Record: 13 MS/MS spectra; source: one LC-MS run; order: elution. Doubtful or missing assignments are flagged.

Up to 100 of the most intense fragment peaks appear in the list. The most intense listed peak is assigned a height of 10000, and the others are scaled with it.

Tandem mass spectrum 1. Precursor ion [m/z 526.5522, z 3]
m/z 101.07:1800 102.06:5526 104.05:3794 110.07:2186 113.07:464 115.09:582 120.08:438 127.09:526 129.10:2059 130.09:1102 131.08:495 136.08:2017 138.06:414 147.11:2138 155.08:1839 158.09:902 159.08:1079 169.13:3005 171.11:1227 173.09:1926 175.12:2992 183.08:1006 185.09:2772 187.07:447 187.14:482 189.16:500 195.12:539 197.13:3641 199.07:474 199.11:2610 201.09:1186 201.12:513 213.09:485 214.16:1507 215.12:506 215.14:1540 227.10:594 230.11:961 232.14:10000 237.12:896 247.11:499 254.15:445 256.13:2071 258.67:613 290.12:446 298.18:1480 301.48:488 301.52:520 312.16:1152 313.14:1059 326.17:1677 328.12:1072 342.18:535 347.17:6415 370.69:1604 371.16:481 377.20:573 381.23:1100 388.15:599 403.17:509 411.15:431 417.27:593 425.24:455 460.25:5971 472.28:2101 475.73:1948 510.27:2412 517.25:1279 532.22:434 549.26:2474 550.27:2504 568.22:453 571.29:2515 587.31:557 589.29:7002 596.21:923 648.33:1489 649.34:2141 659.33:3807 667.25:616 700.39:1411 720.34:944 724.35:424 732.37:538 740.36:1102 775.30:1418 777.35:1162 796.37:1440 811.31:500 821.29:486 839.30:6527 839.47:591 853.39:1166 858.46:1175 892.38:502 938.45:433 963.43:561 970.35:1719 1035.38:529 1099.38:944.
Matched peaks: 175.12 is y1, 232.14 is y2, 347.17 is y3, 460.25 is y4, 589.29 is y5, 720.34 is y6, 777.35 is y7, 892.38 is y8, 963.43 is y9, 201.09 is b2, 158.09 is y1-NH3, 215.12 is y2-NH3, 571.29 is y5-H2O, 183.08 is b2-H2O, 596.21 is b5-H2O, 667.25 is b6-H2O, 839.30 is b8-H2O, 970.35 is b9-H2O, 1099.38 is b10-H2O, 102.06 is a1, 173.09 is a2, 159.08 is int(AN[+0.9840]-CO), 187.07 is int(AN[+0.9840]), 104.05 is imm(M), 110.07 is imm(H)
Assignment: EAM[+15.9949]EHAN[+0.9840]GMELDGR selected as M+1
Chance of being right: 0.90

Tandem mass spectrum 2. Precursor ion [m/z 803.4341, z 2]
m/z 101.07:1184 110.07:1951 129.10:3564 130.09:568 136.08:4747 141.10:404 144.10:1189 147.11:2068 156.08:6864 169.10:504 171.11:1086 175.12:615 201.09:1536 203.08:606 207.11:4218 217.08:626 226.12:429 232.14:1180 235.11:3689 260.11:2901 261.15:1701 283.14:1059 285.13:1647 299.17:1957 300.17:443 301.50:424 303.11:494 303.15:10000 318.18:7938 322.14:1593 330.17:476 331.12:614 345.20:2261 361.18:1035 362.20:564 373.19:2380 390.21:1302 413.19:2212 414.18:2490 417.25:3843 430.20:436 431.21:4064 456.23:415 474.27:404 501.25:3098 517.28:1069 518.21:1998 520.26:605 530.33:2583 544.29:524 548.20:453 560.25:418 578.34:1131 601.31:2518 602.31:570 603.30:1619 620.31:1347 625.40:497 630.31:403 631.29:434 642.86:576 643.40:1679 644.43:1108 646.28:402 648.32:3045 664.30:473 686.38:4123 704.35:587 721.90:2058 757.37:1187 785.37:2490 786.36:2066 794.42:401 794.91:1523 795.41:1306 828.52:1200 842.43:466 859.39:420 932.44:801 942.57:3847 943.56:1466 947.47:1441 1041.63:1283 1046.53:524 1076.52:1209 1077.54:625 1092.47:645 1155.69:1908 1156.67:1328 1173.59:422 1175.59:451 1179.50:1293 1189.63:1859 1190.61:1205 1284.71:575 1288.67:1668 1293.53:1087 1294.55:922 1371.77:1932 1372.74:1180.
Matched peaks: 147.11 is y1, 261.15 is y2, 318.18 is y3, 417.25 is y4, 530.33 is y5, 828.52 is y7, 942.57 is y8, 1041.63 is y9, 1155.69 is y10, 578.34 is y10 2+, 1284.71 is y11, 642.86 is y11 2+, 1371.77 is y12, 686.38 is y12 2+, 721.90 is y13 2+, 235.11 is b2, 322.14 is b3, 664.30 is b6, 1076.52 is b9, 1189.63 is b10, 1288.67 is b11, 129.10 is y1-H2O, 130.09 is y1-NH3, 300.17 is y3-H2O, 548.20 is b5-NH3, 646.28 is b6-H2O, 207.11 is a2, 794.42 is p-H2O 2+, 794.91 is p-NH3 2+, 331.12 is int(SEN), 136.08 is imm(Y)
Assignment: YASENVNK[+57.0215]LLVGNK
Chance of being right: 0.75
Alternatives: other (0.25)

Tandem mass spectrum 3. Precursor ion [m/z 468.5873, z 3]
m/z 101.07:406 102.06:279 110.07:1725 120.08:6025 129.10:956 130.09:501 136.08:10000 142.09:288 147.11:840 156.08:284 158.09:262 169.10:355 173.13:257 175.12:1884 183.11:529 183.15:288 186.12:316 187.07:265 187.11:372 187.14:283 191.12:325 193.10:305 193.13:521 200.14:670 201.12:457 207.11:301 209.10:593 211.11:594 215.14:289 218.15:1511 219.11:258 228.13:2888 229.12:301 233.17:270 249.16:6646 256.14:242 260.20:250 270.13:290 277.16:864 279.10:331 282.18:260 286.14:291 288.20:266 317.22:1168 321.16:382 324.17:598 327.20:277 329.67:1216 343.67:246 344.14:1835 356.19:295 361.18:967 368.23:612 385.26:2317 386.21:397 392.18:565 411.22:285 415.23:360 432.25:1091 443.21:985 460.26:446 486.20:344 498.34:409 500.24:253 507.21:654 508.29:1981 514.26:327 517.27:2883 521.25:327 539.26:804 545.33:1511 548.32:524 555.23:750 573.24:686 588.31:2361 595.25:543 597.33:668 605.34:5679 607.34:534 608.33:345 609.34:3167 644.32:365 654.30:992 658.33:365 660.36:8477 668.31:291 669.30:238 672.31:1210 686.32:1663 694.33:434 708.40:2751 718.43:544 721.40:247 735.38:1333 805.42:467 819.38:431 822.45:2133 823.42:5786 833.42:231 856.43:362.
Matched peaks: 175.12 is y1, 288.20 is y2, 385.26 is y3, 193.13 is y3 2+, 548.32 is y4, 605.34 is y5, 718.43 is y6, 324.17 is b2, 539.26 is b4, 270.13 is b4 2+, 686.32 is b5, 343.67 is b5 2+, 856.43 is b7, 158.09 is y1-NH3, 368.23 is y3-NH3, 588.31 is y5-NH3, 521.25 is b4-H2O, 668.31 is b5-H2O, 669.30 is b5-NH3, 658.33 is a5, 101.07 is imm(Q), 110.07 is imm(H), 120.08 is imm(F), 136.08 is imm(Y)
Assignment: K[+58.0055]HSQFIGYPIR
Chance of being right: 0.75
Alternatives: other (0.25)

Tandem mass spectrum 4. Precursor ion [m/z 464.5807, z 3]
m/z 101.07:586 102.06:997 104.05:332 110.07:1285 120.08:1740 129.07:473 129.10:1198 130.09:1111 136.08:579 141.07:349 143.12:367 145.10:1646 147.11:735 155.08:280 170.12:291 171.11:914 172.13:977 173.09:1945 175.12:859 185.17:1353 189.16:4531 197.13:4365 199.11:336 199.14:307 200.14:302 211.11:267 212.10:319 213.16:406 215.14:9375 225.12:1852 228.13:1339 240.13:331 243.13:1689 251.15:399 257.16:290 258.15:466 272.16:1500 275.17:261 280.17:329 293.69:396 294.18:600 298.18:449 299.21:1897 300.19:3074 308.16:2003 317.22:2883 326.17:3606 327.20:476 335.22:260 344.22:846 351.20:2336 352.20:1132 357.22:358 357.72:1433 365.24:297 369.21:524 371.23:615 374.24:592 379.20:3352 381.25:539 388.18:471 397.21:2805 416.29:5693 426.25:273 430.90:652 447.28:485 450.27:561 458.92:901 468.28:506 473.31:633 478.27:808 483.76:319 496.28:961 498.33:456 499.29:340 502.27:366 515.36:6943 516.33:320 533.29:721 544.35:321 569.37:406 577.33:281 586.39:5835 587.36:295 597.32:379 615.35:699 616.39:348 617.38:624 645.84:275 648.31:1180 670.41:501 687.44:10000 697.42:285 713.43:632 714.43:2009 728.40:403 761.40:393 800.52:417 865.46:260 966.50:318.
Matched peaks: 147.11 is y1, 388.18 is y4, 308.16 is y6 2+, 728.40 is y7, 865.46 is y8, 966.50 is y9, 483.76 is y9 2+, 597.32 is y11 2+, 645.84 is y12 2+, 430.90 is y12 3+, 199.11 is b2, 129.10 is y1-H2O, 130.09 is y1-NH3, 171.11 is a2, 110.07 is imm(H)
Assignment: TPNLTHLNLSGN[-17.0265]K
Chance of being right: 0.30
Alternatives: TPNLTHLN[-17.0265]LSGNK (0.05); other (0.65)
Localization is not certain.

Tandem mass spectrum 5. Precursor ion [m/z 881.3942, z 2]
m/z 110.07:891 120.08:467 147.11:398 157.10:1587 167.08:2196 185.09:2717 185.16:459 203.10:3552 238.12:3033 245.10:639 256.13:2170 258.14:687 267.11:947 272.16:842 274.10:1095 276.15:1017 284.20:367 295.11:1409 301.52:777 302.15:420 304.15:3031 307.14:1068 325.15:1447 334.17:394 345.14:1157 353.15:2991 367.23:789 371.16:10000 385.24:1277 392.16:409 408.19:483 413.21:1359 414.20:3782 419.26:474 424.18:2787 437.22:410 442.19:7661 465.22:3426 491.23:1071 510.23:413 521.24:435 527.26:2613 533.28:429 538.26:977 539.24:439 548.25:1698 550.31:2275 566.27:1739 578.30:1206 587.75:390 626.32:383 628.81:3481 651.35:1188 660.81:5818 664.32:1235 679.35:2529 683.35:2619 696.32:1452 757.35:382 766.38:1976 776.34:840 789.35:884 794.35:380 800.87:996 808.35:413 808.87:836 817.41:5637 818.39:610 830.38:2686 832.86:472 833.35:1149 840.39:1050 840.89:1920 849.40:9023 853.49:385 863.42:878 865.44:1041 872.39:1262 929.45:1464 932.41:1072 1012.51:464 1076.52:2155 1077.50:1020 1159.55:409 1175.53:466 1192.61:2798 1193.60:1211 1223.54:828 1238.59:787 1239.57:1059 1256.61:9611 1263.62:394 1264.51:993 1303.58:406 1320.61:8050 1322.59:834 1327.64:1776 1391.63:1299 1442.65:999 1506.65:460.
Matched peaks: 147.11 is y1, 276.15 is y2, 413.21 is y3, 527.26 is y4, 1223.54 is y10, 1320.61 is y11, 660.81 is y11 2+, 1391.63 is y12, 696.32 is y12 2+, 1506.65 is y13, 789.35 is y14 2+, 832.86 is y15 2+, 185.09 is b2, 256.13 is b3, 371.16 is b4, 442.19 is b5, 539.24 is b6, 808.35 is b15 2+, 258.14 is y2-H2O, 510.23 is y4-NH3, 1303.58 is y11-NH3, 167.08 is b2-H2O, 238.12 is b3-H2O, 353.15 is b4-H2O, 424.18 is b5-H2O, 521.24 is b6-H2O, 157.10 is a2, 414.20 is a5, 872.39 is p-H2O 2+, 274.10 is int(SAD), 110.07 is imm(H), 120.08 is imm(F)
Assignment: PSADAPMFVMGMNHEK
Chance of being right: 0.99

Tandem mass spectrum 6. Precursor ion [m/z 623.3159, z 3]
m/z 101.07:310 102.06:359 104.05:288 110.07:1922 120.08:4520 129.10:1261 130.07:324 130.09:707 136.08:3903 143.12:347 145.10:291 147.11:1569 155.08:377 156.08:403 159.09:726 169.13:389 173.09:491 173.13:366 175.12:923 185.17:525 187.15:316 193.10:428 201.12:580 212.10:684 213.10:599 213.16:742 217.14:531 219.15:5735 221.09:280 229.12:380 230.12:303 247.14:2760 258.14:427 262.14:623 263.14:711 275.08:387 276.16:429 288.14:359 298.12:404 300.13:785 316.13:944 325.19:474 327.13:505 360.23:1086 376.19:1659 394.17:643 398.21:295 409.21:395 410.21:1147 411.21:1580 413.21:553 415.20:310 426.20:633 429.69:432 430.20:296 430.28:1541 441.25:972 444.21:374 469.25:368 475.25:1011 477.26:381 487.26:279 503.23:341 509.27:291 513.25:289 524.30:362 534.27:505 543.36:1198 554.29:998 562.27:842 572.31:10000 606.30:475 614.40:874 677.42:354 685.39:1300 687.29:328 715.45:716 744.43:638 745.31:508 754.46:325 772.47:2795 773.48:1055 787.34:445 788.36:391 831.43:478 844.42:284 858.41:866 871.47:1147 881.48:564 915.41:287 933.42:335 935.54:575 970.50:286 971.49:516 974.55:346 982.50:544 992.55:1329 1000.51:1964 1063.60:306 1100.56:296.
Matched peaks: 175.12 is y1, 430.28 is y4, 543.36 is y5, 614.40 is y6, 715.45 is y7, 772.47 is y8, 935.54 is y9, 992.55 is y10, 1063.60 is y11, 275.08 is b2, 933.42 is b10, 754.46 is y8-H2O, 974.55 is y10-H2O, 687.29 is b7-NH3, 787.34 is b8-H2O, 915.41 is b10-H2O, 136.08 is imm(Y)
Assignment: C[+57.0215]NTGSLATAGYGTALGVVR
Chance of being right: 0.99

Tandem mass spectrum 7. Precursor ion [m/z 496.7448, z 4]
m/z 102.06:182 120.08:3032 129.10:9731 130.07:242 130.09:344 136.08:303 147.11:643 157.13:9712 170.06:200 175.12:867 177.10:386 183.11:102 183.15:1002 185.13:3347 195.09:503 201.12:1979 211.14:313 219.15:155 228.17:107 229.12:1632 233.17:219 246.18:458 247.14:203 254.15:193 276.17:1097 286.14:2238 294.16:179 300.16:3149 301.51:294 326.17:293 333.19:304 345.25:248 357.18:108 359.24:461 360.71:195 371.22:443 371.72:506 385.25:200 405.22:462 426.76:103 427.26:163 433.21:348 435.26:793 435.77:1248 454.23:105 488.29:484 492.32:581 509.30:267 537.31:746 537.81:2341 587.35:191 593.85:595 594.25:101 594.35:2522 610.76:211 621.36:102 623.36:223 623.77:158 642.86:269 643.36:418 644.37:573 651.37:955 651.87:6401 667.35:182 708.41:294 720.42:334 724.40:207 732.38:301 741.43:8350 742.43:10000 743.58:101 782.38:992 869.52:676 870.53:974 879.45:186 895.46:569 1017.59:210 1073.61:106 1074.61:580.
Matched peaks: 147.11 is y1, 246.18 is y2, 345.25 is y3, 492.32 is y4, 623.36 is y5, 360.71 is y6 2+, 195.09 is b2, 294.16 is b3, 129.10 is y1-H2O, 130.09 is y1-NH3, 228.17 is y2-H2O, 102.06 is imm(E), 120.08 is imm(F)
Assignment: GHVFEESQVAGTPMFVVK and a sodium ion in place of a proton (+21.982 Da), position not fixed by the fragments
Chance of being right: 0.40
Alternatives: other (0.60)

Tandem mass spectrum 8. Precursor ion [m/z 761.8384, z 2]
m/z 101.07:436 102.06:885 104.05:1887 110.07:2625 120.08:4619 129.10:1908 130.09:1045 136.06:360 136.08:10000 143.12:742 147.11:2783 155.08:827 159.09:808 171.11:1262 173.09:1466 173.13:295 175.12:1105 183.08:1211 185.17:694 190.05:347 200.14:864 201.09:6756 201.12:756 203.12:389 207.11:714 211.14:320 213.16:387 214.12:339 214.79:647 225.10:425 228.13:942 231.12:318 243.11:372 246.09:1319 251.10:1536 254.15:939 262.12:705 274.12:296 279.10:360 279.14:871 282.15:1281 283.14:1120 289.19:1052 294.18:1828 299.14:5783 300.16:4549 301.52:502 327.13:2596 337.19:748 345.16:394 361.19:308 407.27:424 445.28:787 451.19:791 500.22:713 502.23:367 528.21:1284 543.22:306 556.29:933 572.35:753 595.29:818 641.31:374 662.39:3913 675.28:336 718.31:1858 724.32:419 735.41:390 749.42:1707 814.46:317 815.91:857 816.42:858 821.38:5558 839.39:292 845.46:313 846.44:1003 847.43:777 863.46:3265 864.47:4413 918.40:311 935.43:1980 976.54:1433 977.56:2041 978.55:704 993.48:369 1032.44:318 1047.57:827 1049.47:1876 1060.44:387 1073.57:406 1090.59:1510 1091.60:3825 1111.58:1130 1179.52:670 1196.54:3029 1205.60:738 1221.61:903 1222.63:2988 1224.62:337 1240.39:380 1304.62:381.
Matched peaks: 147.11 is y1, 294.18 is y2, 595.29 is y5, 724.32 is y6, 821.38 is y7, 935.43 is y8, 1049.47 is y9, 1196.54 is y10, 327.13 is b2, 129.10 is y1-H2O, 130.09 is y1-NH3, 918.40 is y8-NH3, 1032.44 is y9-NH3, 1179.52 is y10-NH3, 299.14 is a2, 528.21 is int(PED[-18.0106]GF), 675.28 is int(PED[-18.0106]GFF), 102.06 is imm(E), 120.08 is imm(F), 136.08 is imm(Y)
Assignment: YYFNNPED[-18.0106]GFFK
Chance of being right: 0.85
Alternatives: other (0.15)

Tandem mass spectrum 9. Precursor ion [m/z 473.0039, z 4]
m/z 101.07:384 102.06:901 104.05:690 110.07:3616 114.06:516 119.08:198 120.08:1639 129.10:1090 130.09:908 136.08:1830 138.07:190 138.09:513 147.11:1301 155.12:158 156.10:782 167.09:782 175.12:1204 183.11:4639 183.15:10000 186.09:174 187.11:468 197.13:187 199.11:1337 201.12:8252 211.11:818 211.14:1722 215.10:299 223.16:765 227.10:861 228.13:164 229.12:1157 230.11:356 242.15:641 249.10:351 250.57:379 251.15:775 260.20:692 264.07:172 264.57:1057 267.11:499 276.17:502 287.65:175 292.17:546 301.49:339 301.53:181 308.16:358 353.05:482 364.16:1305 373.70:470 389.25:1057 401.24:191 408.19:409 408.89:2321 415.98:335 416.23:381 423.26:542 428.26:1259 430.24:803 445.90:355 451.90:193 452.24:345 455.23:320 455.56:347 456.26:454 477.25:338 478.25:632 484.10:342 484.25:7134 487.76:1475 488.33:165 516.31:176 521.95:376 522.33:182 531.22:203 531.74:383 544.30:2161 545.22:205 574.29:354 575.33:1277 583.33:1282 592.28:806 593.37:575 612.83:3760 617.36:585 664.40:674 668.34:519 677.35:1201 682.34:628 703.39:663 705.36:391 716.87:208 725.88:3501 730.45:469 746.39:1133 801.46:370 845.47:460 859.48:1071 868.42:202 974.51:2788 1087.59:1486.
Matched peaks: 175.12 is y1, 276.17 is y2, 389.25 is y3, 583.33 is y4, 292.17 is y4 2+, 746.39 is y5, 373.70 is y5 2+, 859.48 is y6, 430.24 is y6 2+, 974.51 is y7, 487.76 is y7 2+, 1087.59 is y8, 544.30 is y8 2+, 612.83 is y9 2+, 408.89 is y9 3+, 677.35 is y10 2+, 451.90 is y10 3+, 725.88 is y11 2+, 484.25 is y11 3+, 521.95 is y12 3+, 415.98 is y13 4+, 229.12 is b2, 668.34 is y10-H2O 2+, 716.87 is y11-H2O 2+, 211.11 is b2-H2O, 308.16 is b3-H2O, 102.06 is a1, 201.12 is a2, 183.15 is int(PI-CO), 197.13 is int(VP), 199.11 is int(PE-CO), 211.14 is int(PI), 223.16 is int(HI-CO), 227.10 is int(PE), 249.10 is int(EH-H2O), 251.15 is int(HI), 267.11 is int(EH), 364.16 is int(PEH), 477.25 is int(IPEH), 592.28 is int(PEHID), 705.36 is int(PEHIDI), 110.07 is imm(H), 136.08 is imm(Y), 416.23 is y13 4+ isotope
Assignment: EVPIPEHIDIYH[+57.0215]LTR
Chance of being right: 0.90

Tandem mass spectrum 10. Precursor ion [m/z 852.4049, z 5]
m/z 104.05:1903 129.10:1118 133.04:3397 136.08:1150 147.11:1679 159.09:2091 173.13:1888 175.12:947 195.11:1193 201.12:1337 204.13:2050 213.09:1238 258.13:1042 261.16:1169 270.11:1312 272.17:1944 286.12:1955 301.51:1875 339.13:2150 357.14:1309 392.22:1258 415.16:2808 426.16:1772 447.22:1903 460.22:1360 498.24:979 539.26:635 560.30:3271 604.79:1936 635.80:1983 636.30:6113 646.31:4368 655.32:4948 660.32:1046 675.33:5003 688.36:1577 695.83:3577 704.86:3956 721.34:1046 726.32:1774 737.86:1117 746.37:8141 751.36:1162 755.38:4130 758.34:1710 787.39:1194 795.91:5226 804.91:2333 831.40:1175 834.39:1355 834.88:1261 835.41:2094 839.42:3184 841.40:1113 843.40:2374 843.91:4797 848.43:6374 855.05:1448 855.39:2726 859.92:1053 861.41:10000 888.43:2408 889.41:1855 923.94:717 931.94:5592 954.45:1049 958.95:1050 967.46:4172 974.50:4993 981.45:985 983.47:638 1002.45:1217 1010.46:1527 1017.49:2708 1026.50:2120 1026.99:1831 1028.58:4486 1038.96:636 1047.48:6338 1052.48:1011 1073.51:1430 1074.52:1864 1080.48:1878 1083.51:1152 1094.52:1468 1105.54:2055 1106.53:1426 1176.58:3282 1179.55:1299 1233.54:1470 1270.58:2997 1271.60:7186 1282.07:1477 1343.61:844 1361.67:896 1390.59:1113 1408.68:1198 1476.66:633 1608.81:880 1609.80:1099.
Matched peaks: 147.11 is y1, 204.13 is y2, 447.22 is y4, 560.30 is y5, 675.33 is y6, 861.41 is y7, 974.50 is y8, 1105.54 is y9, 1176.58 is y10, 1361.67 is y12, 1476.66 is y13, 831.40 is y14 2+, 859.92 is y15 2+, 888.43 is y16 2+, 931.94 is y17 2+, 967.46 is y18 2+, 1047.48 is y19 2+, 1282.07 is y24 2+, 855.05 is y24 3+, 1017.49 is y29 3+, 660.32 is b6, 981.45 is b9, 1094.52 is b10, 604.79 is b11 2+, 655.32 is b12 2+, 1408.68 is b13, 704.86 is b13 2+, 755.38 is b14 2+, 1608.81 is b15, 804.91 is b15 2+, 848.43 is b16 2+, 1026.50 is b20 2+, 1270.58 is b25 2+, 129.10 is y1-H2O, 843.40 is y7-H2O, 958.95 is y18-NH3 2+, 1038.96 is y19-NH3 2+, 539.26 is b10-NH3 2+, 646.31 is b12-H2O 2+, 746.37 is b14-H2O 2+, 795.91 is b15-H2O 2+, 839.42 is b16-H2O 2+, 1074.52 is b21-NH3 2+, 173.13 is int(TV-CO), 201.12 is int(TV), 213.09 is int(PD), 270.11 is int(PDG), 357.14 is int(SPDG), 104.05 is imm(M), 133.04 is imm(C(cam)), 136.08 is imm(Y), 159.09 is imm(W), 855.39 is y24 3+ isotope
Assignment: TNHIGHTGYLNTVTVSPDGSLC[+57.0215]ASGGK[+57.0215]DGQAMLWDLNEGK
Chance of being right: 0.70
Alternatives: other (0.30)

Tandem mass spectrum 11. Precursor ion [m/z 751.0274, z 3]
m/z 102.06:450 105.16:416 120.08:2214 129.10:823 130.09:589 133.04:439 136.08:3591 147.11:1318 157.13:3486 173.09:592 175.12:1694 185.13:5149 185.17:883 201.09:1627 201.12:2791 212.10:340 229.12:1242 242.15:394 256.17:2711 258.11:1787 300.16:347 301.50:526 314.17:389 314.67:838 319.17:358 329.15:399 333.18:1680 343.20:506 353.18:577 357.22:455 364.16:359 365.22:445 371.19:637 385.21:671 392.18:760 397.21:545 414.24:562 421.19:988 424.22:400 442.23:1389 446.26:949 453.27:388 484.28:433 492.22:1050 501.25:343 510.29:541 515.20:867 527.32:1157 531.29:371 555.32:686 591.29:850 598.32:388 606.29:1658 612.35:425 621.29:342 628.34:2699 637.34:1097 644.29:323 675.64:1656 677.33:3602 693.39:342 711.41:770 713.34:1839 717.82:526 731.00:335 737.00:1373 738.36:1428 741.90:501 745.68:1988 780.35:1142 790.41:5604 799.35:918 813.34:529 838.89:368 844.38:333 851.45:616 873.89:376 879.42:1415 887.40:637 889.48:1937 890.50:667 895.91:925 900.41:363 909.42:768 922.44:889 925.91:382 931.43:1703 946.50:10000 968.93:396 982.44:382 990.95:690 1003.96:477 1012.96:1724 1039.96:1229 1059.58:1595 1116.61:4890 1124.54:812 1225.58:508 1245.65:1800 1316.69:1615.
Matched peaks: 147.11 is y1, 364.16 is y3, 421.19 is y4, 492.22 is y5, 591.29 is y6, 738.36 is y7, 851.45 is y8, 1124.54 is y11, 1225.58 is y12, 212.10 is b2, 515.20 is b5, 780.35 is b8, 879.42 is b9, 129.10 is y1-H2O, 130.09 is y1-NH3, 102.06 is imm(E), 120.08 is imm(F), 133.04 is imm(C(cam))
Assignment: PNSSEPPAVFTGDTLFVAGC[+57.0215]GK
Chance of being right: 0.90

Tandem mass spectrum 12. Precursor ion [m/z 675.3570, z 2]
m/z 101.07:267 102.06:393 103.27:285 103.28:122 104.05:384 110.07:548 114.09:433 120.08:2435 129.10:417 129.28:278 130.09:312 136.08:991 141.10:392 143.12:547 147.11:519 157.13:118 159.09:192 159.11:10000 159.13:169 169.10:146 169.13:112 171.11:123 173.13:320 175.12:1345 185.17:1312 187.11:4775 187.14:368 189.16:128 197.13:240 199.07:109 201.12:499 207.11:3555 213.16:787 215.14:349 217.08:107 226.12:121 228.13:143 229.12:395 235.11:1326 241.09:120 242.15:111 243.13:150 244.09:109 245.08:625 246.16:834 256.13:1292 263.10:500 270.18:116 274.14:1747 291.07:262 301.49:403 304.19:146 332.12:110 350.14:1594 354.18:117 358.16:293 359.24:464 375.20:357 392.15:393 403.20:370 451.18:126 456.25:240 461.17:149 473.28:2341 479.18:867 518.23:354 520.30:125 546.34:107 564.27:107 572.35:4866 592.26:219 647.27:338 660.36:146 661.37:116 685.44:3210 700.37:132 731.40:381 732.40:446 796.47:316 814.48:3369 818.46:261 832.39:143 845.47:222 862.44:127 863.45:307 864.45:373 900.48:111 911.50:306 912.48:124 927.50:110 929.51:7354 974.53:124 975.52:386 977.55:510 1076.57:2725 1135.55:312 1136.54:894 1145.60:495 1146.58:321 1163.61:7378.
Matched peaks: 175.12 is y1, 246.16 is y2, 359.24 is y3, 473.28 is y4, 572.35 is y5, 685.44 is y6, 814.48 is y7, 929.51 is y8, 1076.57 is y9, 1163.61 is y10, 187.11 is b2, 274.14 is b3, 456.25 is y4-NH3, 796.47 is y7-H2O, 911.50 is y8-H2O, 912.48 is y8-NH3, 1145.60 is y10-H2O, 1146.58 is y10-NH3, 169.10 is b2-H2O, 256.13 is b3-H2O, 403.20 is b4-H2O, 518.23 is b5-H2O, 647.27 is b6-H2O, 159.11 is a2, 185.17 is int(IV-CO), 207.11 is int(SF-CO), 213.16 is int(IV), 215.14 is int(EI-CO), 217.08 is int(DE-CO), 228.13 is int(NI), 235.11 is int(SF), 243.13 is int(EI), 245.08 is int(DE), 263.10 is int(FD), 332.12 is int(SFD-H2O), 350.14 is int(SFD), 358.16 is int(DEI), 392.15 is int(FDE), 479.18 is int(SFDE), 102.06 is imm(E), 120.08 is imm(F)
Assignment: SVSFDEIVNIAR
Chance of being right: 0.99

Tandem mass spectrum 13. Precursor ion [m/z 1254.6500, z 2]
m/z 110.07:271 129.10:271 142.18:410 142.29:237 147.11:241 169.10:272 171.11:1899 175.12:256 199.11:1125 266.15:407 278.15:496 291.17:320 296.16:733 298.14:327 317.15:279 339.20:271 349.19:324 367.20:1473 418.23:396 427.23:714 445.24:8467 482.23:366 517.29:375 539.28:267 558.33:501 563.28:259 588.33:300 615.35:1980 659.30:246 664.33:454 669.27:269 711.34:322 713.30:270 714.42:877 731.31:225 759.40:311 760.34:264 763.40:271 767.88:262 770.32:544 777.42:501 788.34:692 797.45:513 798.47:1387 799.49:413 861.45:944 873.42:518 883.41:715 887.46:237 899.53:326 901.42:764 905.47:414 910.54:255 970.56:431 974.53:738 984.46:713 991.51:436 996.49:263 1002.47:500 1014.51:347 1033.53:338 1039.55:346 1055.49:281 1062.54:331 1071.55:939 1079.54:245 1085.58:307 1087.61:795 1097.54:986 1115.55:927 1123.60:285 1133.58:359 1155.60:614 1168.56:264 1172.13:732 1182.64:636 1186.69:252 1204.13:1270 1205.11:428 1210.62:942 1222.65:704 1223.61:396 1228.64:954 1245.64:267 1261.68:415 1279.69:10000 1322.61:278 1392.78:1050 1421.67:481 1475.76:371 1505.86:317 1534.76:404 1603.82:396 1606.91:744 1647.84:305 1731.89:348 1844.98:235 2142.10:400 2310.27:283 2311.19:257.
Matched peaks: 147.11 is y1, 418.23 is y4, 517.29 is y5, 588.33 is y6, 798.47 is y8, 899.53 is y9, 970.56 is y10, 1085.58 is y11, 1182.64 is y12, 1279.69 is y13, 1392.78 is y14, 1505.86 is y15, 1606.91 is y16, 731.31 is b9, 788.34 is b10, 901.42 is b11, 1002.47 is b12, 1115.55 is b13, 1228.64 is b14, 129.10 is y1-H2O, 1261.68 is y13-H2O, 713.30 is b9-H2O, 770.32 is b10-H2O, 883.41 is b11-H2O, 984.46 is b12-H2O, 1097.54 is b13-H2O, 1210.62 is b14-H2O, 760.34 is a10, 873.42 is a11, 1245.64 is p-NH3 2+, 482.23 is int(PPDAT)
Assignment: LTGAGGGGC[+57.0215]GITLLPPDATPLAVEAAK selected as M+1
Chance of being right: 0.90

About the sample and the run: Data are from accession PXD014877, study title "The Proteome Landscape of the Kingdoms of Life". Recorded for this sample: organism: Gallus gallus; fraction: high-pH fraction 7. Digest: trypsin. Measured on Q Exactive (HCD).